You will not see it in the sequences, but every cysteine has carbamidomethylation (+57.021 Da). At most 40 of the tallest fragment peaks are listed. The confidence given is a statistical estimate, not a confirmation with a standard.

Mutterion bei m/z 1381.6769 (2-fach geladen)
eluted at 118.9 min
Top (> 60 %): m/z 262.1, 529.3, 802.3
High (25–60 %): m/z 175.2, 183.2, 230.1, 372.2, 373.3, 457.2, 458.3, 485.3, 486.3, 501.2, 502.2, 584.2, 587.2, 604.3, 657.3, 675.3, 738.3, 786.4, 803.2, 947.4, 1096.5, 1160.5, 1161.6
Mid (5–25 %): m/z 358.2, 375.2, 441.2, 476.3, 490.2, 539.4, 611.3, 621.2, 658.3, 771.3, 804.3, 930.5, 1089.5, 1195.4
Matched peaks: y1 +R (175.2) | y5 (529.3) | y6 +Q (657.3) | y7 +N (771.3) | b2 +DN (230.1) | b4 +VE (458.3) | b5 +Y (621.2) | b8 +VNL (947.4) | b4-NH3 (441.2) | b8-NH3 (930.5)
ID: DNVEYVNLISEVIM[Oxidation]NELNQPSGLR, probable
Elemental formula: C118H192N32O42S | Calculated mass: 2761.3593 Da | Error: -7.2 ppm | Intensity explained: 26% | Bonds covered: 8 of 23 | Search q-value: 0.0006 | Organism: Salmonella phage | Measured neutral mass: 2761.339 Da | Residues whose order the peaks leave open: D1-N2, V3-E4, V6-L8, I9-L17, P20-L23

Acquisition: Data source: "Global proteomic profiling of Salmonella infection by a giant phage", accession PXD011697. The origin of the sample is Salmonella phage SPN3US. The sample: material: cells; medium: M9CA medium with glucose. Digestion was done with trypsin. Measured on Orbitrap Fusion Lumos. MS2 resolution: low (0.5 m/z tolerance).